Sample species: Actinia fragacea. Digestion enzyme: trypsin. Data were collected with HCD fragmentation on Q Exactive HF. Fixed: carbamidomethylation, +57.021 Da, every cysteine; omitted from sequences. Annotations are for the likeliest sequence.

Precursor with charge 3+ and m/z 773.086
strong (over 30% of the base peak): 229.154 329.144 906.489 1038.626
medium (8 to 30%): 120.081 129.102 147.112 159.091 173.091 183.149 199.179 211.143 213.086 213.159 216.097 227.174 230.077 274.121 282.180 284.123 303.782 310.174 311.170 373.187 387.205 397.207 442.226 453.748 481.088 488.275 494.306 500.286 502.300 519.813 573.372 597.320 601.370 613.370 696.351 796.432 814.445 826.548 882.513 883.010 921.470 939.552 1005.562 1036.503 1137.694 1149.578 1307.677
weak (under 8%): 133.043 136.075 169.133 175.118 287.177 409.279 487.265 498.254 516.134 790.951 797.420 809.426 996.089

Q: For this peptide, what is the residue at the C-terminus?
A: That is lysine (K).

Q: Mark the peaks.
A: y1-H2O (129.102) | imm C(cam) (133.043) | imm Y (136.075) | y1 (147.112) | a2 (199.179) | b2 (227.174) | internal PIA (282.180) | y2 (310.174) | internal NPV (311.170) | b3 (387.205) | y8^2 (453.748) | internal PIASE (498.254) | b4 (500.286) | y11^2 (597.320) | b5 (613.370) | y6 (696.351) | b7-H2O (796.432) | b7-NH3 (797.420) | b7 (814.445) | y8 (906.489) | y9 (1005.562) | y12 (1307.677)

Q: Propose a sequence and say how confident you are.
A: IICIISNPVNSTVPIASEVYK
Certainty: 0.99

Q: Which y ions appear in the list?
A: y1, y2, y6, y8, y9, y11 and y12.